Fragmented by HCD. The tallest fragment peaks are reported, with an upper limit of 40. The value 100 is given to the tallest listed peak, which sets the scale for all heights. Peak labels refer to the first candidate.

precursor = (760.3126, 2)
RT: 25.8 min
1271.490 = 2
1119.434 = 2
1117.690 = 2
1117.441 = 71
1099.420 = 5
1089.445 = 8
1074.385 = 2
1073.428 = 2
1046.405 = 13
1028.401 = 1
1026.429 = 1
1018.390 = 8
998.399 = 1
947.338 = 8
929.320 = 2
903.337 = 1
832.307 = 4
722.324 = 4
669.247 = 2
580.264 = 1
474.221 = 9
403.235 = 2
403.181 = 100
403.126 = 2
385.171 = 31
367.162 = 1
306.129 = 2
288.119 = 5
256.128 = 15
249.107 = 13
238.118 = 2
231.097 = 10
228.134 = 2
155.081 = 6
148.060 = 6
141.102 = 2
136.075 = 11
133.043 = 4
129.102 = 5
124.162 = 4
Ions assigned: {"148.06": "y1", "249.11": "y2", "306.13": "y3", "474.22": "y5", "669.25": "b6", "832.31": "b7", "947.34": "b8", "1046.41": "b9", "1117.44": "b10", "231.10": "y2-H2O", "288.12": "y3-H2O", "385.17": "y4-H2O", "929.32": "b8-H2O", "1028.40": "b9-H2O", "1089.45": "a10", "155.08": "int PG", "238.12": "int PGT-H2O", "256.13": "int PGT", "136.08": "immonium Y"}
Top hit: NKGCYCYDVAPGTE - 0.80 or NKGYCCYDVAPGTE - 0.15
Measured neutral mass: 1518.611 Da